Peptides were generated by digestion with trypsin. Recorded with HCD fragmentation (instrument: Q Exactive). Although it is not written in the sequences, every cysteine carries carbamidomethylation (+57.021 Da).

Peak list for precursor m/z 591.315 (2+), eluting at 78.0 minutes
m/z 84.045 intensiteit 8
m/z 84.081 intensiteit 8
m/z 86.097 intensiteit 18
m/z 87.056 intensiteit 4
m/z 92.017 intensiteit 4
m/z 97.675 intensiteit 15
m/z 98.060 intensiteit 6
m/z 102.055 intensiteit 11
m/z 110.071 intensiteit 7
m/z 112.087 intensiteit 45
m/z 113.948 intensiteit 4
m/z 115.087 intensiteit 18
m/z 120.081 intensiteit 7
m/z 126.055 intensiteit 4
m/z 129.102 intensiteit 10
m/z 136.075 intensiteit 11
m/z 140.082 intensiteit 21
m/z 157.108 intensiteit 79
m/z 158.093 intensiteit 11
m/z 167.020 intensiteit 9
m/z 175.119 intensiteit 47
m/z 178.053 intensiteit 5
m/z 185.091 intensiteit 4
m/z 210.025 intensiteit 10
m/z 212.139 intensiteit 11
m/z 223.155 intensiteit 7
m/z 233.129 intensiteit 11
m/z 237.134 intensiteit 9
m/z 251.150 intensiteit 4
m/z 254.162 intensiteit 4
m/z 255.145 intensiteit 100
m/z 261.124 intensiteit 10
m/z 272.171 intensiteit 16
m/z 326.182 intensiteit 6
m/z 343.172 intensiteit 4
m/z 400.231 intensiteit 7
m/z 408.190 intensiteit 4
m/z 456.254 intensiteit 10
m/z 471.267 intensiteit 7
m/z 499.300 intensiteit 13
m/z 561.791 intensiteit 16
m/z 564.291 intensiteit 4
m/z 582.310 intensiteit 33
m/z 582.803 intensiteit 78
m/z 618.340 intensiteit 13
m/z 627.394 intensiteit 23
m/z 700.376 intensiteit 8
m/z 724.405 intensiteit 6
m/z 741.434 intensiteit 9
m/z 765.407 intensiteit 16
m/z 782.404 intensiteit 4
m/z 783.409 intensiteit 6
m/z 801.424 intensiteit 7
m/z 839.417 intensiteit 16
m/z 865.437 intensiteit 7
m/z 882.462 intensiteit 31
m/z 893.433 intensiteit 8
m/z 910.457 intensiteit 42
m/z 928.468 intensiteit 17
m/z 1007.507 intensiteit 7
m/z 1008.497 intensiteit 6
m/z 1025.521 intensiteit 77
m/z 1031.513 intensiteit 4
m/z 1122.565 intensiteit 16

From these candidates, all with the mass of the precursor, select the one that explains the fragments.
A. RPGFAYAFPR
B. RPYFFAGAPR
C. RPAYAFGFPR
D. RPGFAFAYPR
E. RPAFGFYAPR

B, i.e. RPYFFAGAPR. b and y ion matches: 7 for A, 14 for B, 7 for C, 7 for D and 8 for E.

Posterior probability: 99%
Assignments: {"255.145": "y2-NH3", "157.108": "y1-H2O", "582.803": "parent-NH3^2", "1025.521": "y9", "175.119": "y1", "112.087": "imm. R-NH3", "910.457": "b8", "582.310": "parent-H2O^2", "882.462": "a8", "928.468": "y8", "272.171": "y2", "765.407": "y7", "839.417": "b7", "618.340": "y6", "136.075": "imm. Y", "233.129": "internal PY-CO", "158.093": "y1-NH3", "261.124": "internal PY", "237.134": "b2-NH3", "893.433": "b8-NH3", "471.267": "y5", "1007.507": "b9", "120.081": "imm. F", "400.231": "y4", "1008.497": "y9-NH3", "326.182": "y3-NH3", "254.162": "b2", "408.190": "internal PYF", "564.291": "b4", "782.404": "b6"}
Further peaks fit a co-eluting peptide: DARLPFTTENPNLRK, 3+, precursor 591.32. Ions: b3 343.172, b4 456.254, y5 627.394, b6 700.376, y6 741.434, b7 801.424, b9 1031.513